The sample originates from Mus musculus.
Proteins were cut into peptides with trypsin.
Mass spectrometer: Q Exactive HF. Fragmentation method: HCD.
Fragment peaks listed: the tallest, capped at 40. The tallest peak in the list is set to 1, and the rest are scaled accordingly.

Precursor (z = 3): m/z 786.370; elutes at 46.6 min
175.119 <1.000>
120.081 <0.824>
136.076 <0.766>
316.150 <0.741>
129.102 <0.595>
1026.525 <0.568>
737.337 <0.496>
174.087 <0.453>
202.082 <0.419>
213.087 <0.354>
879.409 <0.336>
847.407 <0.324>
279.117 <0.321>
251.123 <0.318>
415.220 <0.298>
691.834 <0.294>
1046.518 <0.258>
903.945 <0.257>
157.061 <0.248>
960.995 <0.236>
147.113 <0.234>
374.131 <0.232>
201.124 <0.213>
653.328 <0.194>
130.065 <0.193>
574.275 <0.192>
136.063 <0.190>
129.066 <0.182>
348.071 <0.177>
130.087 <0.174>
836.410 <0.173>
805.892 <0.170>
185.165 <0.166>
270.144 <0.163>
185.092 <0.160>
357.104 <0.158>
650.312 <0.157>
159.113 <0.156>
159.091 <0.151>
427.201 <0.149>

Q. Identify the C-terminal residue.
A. Arginine, R.

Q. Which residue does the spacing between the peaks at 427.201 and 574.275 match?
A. The two peaks differ by 147.074; this matches phenylalanine (F), residue mass 147.068.

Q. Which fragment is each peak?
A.
  175.12 y1
  427.20 y3
  574.28 y4
  737.34 y5
  836.41 y6
  691.83 y10 2+
  805.89 y12 2+
  879.41 y13 2+
  202.08 b2
  374.13 b4
  847.41 y13-CH4SO 2+
  357.10 b4-NH3
  174.09 a2
  120.08 immonium F
  136.08 immonium Y

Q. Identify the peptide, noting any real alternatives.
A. NSGDLLM[Oxidation]IDRENFVYFHDR
Probability: 0.99

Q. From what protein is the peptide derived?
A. Long-chain fatty acid transport protein 2 (Slc27a2, O35488), residues 462 to 480.

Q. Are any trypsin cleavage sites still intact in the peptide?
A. 1, after R10.

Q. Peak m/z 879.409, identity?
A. Ion: y13 2+. m/z: 879.409. Corresponds to the last 13 residues (MIDRENFVYFHDR), charge 2+.